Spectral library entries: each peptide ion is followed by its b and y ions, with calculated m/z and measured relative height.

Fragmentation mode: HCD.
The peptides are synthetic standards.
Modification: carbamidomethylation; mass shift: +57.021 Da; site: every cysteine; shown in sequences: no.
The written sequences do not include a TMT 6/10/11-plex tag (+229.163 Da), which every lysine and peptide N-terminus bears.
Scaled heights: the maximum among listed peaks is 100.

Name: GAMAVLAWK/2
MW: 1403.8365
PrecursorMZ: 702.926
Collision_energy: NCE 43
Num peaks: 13
287.192 25 b1
358.229 49 b2
376.276 44 y1
489.269 60 b3
560.306 100 b4
562.355 37 y2
633.392 30 y3
659.375 69 b5
746.476 18 y4
772.459 44 b6
843.496 27 b7
845.545 6 y5
916.582 7 y6

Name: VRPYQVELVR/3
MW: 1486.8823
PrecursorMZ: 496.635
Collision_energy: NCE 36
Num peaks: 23
175.119 46 y1
243.174 8 b2^2
274.187 4 y2
329.239 5 b1
373.232 3 b4^2
387.271 17 y3
437.261 14 b5^2
485.340 2 b2
486.795 14 b6^2
502.282 2 y8^2
516.314 22 y4
551.316 100 b7^2
580.333 13 y9^2
607.858 47 b8^2
615.382 27 y5
657.393 14 b9^2
743.441 13 y6
745.456 2 b4
873.514 3 b5
906.504 5 y7
1003.557 16 y8
1101.625 10 b7
1214.709 4 b8

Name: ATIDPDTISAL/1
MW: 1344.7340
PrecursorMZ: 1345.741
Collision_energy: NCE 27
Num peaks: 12
301.207 3 b1
402.255 5 b2
515.339 10 b3
630.366 100 b4
716.383 5 y7
727.419 1 b5
831.409 1 y8
842.446 19 b6
943.493 8 b7
1056.578 18 b8
1143.609 8 b9
1214.647 10 b10

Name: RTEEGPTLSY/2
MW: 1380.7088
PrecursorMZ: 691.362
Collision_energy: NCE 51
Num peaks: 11
182.081 100 y1
269.113 22 y2
386.271 26 b1
401.716 46 b5^2
450.243 40 b6^2
487.319 6 b2
616.362 38 b3
745.404 48 b4
802.426 55 b5
899.478 8 b6
1000.526 4 b7